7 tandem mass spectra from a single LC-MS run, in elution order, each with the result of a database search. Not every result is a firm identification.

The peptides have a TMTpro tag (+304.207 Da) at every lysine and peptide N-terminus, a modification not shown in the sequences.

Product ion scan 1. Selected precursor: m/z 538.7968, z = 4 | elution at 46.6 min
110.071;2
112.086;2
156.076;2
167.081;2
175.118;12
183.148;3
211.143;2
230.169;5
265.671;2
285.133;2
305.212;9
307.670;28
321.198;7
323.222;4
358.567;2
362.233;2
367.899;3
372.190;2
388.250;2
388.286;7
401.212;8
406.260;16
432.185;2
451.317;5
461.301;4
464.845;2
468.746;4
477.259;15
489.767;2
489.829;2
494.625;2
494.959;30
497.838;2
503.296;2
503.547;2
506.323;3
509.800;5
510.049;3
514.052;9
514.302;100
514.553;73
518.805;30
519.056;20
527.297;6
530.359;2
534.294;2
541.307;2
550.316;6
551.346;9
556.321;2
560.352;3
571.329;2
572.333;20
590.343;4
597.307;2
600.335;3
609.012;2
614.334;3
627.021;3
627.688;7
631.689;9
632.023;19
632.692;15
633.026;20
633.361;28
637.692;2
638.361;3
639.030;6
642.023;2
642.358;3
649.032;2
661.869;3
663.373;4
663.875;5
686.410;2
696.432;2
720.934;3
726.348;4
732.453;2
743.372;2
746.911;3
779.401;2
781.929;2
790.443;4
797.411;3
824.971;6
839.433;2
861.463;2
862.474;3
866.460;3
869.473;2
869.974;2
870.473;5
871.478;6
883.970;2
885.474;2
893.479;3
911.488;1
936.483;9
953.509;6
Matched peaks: precursor-H3PO4++++ (514.30); precursor-H3PO4++++ iso1 (514.55); y_10+++ (494.96); y_5++ (307.67); b_3-H3PO4 (572.33); b_1 (406.26); y_8++ (477.26); y_1 (175.12); y_8-NH3 (936.48); b_5-H3PO4++ (551.35); tag ion (305.21); y_3 (401.21); y_12-H3PO4++ (824.97); y_8 (953.51); y_8-NH3++ (468.75); y_6-NH3 (726.35); y_5 (614.33); b_8-H3PO4++ (720.93); b_5++ (600.34); y_7-NH3 (839.43); imm(R-NH3) (112.09); y_5-NH3 (597.31); precursor-H2O++++ (534.29); y_6++ (372.19); y_6 (743.37)
Rank 1: TPS[Phospho]PKPLEGRPER
Certainty: confident
Elemental formula: C79[13C]14H157N22[15N]4O29P
Calculated monoisotopic mass: 2151.1698 Da
Matched intensity: 51%
Cleavage: one end was not made by the enzyme

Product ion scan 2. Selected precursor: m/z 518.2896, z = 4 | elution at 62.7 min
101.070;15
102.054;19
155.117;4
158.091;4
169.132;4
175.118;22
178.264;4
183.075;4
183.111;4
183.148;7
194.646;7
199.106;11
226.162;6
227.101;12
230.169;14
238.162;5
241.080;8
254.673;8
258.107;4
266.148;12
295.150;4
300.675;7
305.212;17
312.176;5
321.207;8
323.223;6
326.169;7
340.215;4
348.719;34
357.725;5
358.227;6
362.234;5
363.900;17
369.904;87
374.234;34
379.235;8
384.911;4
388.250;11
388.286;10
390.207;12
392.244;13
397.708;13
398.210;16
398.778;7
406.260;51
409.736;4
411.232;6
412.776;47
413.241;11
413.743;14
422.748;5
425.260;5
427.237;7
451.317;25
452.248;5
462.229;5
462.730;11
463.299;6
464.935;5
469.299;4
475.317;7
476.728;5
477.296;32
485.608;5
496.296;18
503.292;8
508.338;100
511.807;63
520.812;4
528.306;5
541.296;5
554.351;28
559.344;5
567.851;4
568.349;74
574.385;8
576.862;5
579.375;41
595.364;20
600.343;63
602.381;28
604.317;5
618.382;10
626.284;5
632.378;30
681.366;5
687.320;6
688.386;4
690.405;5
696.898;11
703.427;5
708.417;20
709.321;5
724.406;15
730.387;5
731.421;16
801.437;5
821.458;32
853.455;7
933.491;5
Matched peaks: y_2 (508.34); b_5-H3PO4++ (568.35); b_4-H3PO4++ (511.81); b_2++ (412.78); y_3 (579.38); b_3++ (477.30); b_6-H3PO4++ (632.38); y_1 (451.32); y_4 (708.42); imm(E) (102.05); tag ion (305.21); imm(Q) (101.07); b_1 (392.24); b_7-H3PO4++ (696.90); y_2++ (254.67); y_1++ (226.16); b_6++ (681.37); y_4-H2O (690.41); y_5-H2O++ (409.74); internal EAG (258.11)
Rank 1: SKES[Phospho]LQEAGK via the M+1 peak
Certainty: confident
Elemental formula: C68[13C]21H153N16[15N]6O30P
Calculated monoisotopic mass: 2068.1387 Da
Matched intensity: 37%

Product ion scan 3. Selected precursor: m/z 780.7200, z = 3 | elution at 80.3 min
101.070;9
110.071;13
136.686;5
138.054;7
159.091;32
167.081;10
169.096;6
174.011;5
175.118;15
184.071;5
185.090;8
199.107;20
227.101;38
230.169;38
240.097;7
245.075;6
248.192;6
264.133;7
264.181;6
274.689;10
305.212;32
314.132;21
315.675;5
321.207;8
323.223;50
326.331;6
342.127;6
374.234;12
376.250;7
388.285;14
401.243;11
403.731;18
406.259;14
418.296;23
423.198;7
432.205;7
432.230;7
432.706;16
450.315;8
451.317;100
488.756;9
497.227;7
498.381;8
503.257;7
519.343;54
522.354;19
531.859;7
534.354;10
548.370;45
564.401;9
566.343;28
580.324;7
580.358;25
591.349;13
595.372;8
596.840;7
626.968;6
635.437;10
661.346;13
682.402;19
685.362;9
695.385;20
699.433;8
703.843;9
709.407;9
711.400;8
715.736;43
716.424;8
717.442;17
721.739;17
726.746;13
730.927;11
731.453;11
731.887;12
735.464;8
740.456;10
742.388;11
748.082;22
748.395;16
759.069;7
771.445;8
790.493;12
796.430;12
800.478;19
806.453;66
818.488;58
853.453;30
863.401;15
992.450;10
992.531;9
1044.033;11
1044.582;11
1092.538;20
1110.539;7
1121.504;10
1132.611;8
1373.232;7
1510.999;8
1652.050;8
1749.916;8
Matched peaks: y_1 (451.32); b_5 (818.49); b_2 (519.34); tag ion (305.21); y_5 (853.45); y_2 (566.34); b_1 (418.30); internal PES (314.13); y_3 (695.39); b_5-H2O (800.48); b_4 (717.44); a_5 (790.49); y_4 (796.43); b_7 (1044.58); y_7 (1121.50); b_4-H2O (699.43)
Rank 1: LTPTTPESSS[Phospho]TGTEDK via the M+1 peak
Certainty: doubtful
Close rivals: LTPTTPESSST[Phospho]GTEDK via the M+1 peak [doubtful]; LTPTTPESS[Phospho]STGTEDK via the M+1 peak [doubtful]; LTPTTPES[Phospho]SSTGTEDK via the M+1 peak [doubtful]
Positional isomers that this scan does not fully resolve.

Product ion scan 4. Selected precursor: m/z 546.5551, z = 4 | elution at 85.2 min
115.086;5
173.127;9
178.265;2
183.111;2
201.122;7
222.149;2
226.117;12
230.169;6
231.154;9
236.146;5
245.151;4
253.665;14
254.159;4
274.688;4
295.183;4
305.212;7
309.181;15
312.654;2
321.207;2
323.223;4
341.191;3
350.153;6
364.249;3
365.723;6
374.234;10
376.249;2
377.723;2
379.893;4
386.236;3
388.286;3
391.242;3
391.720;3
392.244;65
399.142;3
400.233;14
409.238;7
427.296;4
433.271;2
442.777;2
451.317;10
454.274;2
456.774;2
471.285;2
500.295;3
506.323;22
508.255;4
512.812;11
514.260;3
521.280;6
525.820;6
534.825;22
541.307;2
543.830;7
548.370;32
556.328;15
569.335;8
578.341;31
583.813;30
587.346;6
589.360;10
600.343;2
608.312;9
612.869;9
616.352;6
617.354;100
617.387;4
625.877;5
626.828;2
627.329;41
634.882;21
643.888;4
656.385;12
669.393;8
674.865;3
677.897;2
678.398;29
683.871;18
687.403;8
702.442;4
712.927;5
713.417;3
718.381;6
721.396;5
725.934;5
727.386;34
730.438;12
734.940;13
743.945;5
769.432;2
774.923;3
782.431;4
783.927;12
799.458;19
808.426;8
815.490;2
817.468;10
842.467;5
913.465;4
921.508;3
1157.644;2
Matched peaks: b_3 (617.35); b_1 (392.24); y_8++ (627.33); y_10++ (727.39); y_2 (548.37); y_8-H3PO4++ (578.34); y_7++ (583.81); y_10-H3PO4++ (678.40); y_7-H3PO4++ (534.83); y_9-H3PO4++ (634.88); b_5-H2O (799.46); y_9++ (683.87); y_11-H3PO4++ (734.94); b_4 (730.44); internal PQ (226.12); y_11++ (783.93); y_1 (451.32); a_3 (589.36); b_5 (817.47); internal LS-CO (173.13); internal LS (201.12); tag ion (305.21); y_10-H2O++ (718.38); internal PR (254.16); y_2++ (274.69); y_5 (913.47); a_4 (702.44); y_3-H3PO4 (617.39); b_4-NH3 (713.42); y_11-H2O++ (774.92); y_9-H2O++ (674.87); internal SPR (341.19); a_1 (364.25); internal LS-H2O (183.11); y_5-H3PO4 (815.49); b_12-H3PO4++ (769.43); internal LSPR (454.27); b_2-H2O (471.29)
Rank 1: SPQLSLSPRPTS[Phospho]PK
Certainty: fairly confident
Close rivals: SPQLSLSPRPT[Phospho]SPK [doubtful]
Positional isomers that this scan does not fully resolve.
Elemental formula: C81[13C]14H162N21[15N]4O30P
Calculated monoisotopic mass: 2182.2008 Da
Matched intensity: 63%

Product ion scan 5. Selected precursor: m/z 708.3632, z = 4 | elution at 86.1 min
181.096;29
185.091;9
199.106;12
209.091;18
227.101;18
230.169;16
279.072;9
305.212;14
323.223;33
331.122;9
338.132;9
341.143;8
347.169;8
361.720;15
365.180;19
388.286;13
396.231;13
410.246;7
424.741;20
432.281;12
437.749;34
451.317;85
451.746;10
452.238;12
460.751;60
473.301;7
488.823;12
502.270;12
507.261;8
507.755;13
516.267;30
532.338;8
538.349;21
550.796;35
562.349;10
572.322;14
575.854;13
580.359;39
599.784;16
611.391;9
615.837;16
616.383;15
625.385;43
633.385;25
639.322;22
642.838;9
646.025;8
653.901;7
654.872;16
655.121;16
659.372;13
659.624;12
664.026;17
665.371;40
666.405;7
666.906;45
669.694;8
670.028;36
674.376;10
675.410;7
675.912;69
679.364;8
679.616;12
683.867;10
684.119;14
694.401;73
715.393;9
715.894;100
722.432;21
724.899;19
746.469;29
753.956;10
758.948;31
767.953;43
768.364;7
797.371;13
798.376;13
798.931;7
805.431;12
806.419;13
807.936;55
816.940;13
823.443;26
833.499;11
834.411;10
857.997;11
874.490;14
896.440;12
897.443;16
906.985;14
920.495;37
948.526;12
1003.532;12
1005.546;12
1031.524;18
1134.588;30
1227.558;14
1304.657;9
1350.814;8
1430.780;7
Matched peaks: b_8-H2O++ (715.89); y_1 (451.32); y_3 (694.40); b_8-H3PO4++ (675.91); y_5++ (460.75); b_10-H2O++ (807.94); b_10-H3PO4++ (767.95); b_7-H3PO4++ (625.39); b_7-H2O++ (665.37); y_2 (580.36); y_5 (920.50); y_7-H3PO4++ (550.80); internal TP-H2O (181.10); y_4 (823.44); b_8++ (724.90); internal PE (227.10); internal PE-H2O (209.09); b_6-H2O++ (615.84); y_7++ (599.78); tag ion (305.21); b_5-H2O++ (572.32); b_12-H3PO4++ (906.99); precursor-H3PO4++++ iso1 (684.12); b_10++ (816.94); b_6-H3PO4++ (575.85); y_4-NH3 (806.42); y_6-H3PO4 (1003.53); b_3-H3PO4++ (432.28); y_6-H3PO4++ (502.27); y_4-H2O (805.43); internal TP (199.11); y_5-NH3++ (452.24); b_4-H3PO4++ (488.82); b_7++ (674.38); precursor-H3PO4++++ (683.87); y_2-H2O (562.35); y_5-H2O++ (451.75); internal PS (185.09); internal PT[Phospho] (279.07); y_9-H3PO4++ (642.84); internal PEN (341.14); b_5-H3PO4++ (532.34); b_8-H3PO4 (1350.81); b_8-H2O (1430.78)
Rank 1: KGS[Phospho]LSSVTPSPT[Phospho]PENEK
Certainty: fairly confident
Elemental formula: C98[13C]21H201N23[15N]6O44P2
Calculated monoisotopic mass: 2829.4384 Da
Matched intensity: 56%

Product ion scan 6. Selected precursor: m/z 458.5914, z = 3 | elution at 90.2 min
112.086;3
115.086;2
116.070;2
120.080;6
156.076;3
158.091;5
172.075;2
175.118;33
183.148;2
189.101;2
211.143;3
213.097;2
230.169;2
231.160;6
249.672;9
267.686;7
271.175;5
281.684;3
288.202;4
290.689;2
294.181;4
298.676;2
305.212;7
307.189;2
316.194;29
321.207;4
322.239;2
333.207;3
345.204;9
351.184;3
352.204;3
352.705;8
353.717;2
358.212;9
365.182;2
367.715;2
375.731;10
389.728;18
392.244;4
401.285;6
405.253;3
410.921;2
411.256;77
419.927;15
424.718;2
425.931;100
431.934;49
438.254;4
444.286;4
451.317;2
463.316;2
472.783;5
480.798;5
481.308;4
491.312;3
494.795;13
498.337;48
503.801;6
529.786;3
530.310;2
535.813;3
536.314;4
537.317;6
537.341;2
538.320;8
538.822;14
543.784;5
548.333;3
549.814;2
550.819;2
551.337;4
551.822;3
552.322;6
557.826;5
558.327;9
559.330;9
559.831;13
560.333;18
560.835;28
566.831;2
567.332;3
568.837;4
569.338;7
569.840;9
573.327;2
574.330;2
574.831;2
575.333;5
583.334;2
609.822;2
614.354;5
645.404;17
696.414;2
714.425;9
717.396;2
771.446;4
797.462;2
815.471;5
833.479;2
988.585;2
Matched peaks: precursor-H3PO4+++ (425.93); y_4 (498.34); y_1 (175.12); b_3-H3PO4++ (316.19); b_4-H3PO4++ (389.73); y_5 (645.40); b_6-H3PO4++ (494.80); y_4++ (249.67); internal FPL (358.21); y_6-H3PO4 (714.43); tag ion (305.21); b_1++ (231.16); imm(F) (120.08); y_3 (401.29); y_1-NH3 (158.09); y_2-NH3 (271.18); b_6++ (543.78); y_7-H3PO4 (815.47); b_5-H3PO4++ (438.25); y_2 (288.20); b_7-H3PO4++ (551.34); y_4-NH3 (481.31); internal PL (211.14); b_2++ (281.68); imm(R-NH3) (112.09); b_3++ (365.18); internal PL-CO (183.15); b_6-H3PO4 (988.59)
Rank 1: RTS[Phospho]FPLIR
Certainty: fairly confident
Elemental formula: C53[13C]7H102N15[15N]2O17P
Calculated monoisotopic mass: 1372.7553 Da
Matched intensity: 44%

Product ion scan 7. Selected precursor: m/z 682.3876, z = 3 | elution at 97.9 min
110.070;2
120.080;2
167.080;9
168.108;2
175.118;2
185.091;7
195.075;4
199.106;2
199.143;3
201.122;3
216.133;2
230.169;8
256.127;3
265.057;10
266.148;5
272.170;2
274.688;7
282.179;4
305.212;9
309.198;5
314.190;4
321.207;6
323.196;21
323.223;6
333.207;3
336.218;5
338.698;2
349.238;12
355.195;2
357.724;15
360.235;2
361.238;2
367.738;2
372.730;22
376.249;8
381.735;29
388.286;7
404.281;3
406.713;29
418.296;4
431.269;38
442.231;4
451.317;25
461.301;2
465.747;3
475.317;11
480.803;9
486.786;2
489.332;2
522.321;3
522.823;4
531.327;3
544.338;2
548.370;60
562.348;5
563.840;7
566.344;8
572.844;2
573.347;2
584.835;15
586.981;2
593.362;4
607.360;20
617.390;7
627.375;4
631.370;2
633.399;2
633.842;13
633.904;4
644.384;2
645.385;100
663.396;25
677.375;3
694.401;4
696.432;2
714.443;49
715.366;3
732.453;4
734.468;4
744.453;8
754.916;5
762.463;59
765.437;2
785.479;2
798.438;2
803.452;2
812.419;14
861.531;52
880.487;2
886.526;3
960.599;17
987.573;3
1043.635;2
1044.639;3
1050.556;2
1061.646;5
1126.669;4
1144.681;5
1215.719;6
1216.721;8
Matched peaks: b_4-H2O (645.39); y_2 (548.37); b_5 (762.46); b_6 (861.53); y_4-H3PO4 (714.44); y_4++ (406.71); y_1 (451.32); b_4 (663.40); b_7 (960.60); y_4-H3PO4++ (357.72); y_4 (812.42); b_2 (475.32); internal PS[Phospho] (265.06); tag ion (305.21); b_5-H2O (744.45); b_1 (376.25); b_10-H2O iso1 (1216.72); y_3-H3PO4 (617.39); y_2++ (274.69); b_10-H2O (1215.72); b_3 (562.35); y_3-H3PO4++ (309.20); b_8 (1061.65); b_9-H2O (1144.68); y_5++ (442.23); y_9-H3PO4++ (593.36); a_5 (734.47); y_6-H3PO4 (886.53); internal VV (199.14); b_8-H2O iso1 (1044.64); y_7-H3PO4 (987.57); internal TV (201.12); y_3 (715.37); b_8-H2O (1043.64); b_3-H2O (544.34); y_5-H3PO4 (785.48)
Rank 1: AVSTVVVTTAPS[Phospho]PK
Certainty: confident
Elemental formula: C76[13C]14H156N17[15N]4O29P
Calculated monoisotopic mass: 2044.1467 Da
Matched intensity: 61%

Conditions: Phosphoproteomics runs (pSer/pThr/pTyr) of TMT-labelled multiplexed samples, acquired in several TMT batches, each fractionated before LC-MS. Conditions of this sample: fraction: 7. Enzyme: trypsin. Method used for fragmentation: HCD.